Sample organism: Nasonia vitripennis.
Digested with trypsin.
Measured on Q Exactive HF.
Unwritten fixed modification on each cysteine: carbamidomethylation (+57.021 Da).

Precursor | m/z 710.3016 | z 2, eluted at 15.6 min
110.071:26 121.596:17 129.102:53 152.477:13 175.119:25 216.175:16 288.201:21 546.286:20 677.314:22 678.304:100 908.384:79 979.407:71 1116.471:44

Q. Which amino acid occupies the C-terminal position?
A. Residue: arginine (R).

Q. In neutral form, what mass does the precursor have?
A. Result 1418.589 Da; calc: (m/z − 1.00728) × 2.

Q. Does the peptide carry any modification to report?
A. Yes. Mods: oxidation on M3.

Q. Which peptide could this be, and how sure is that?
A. GVM(ox)HASCDEELR
Posterior probability: 99%
Could also be: -

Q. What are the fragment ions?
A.
* 678.304 = precursor-CH4SO++
* 908.384 = y7
* 979.407 = y8
* 129.102 = a2
* 1116.471 = y9
* 110.071 = imm H
* 175.119 = y1
* 288.201 = y2
* 546.286 = y4

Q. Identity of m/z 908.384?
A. The identity of the m/z 908.384 peak is y7: the last 7 residues (SCDEELR), charge 1+.

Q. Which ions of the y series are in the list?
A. y1, y2, y4, y7, y8 and y9.

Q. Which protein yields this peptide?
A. palmitoyl-protein hydrolase (A0A7M7G4V1), residues 207 to 218.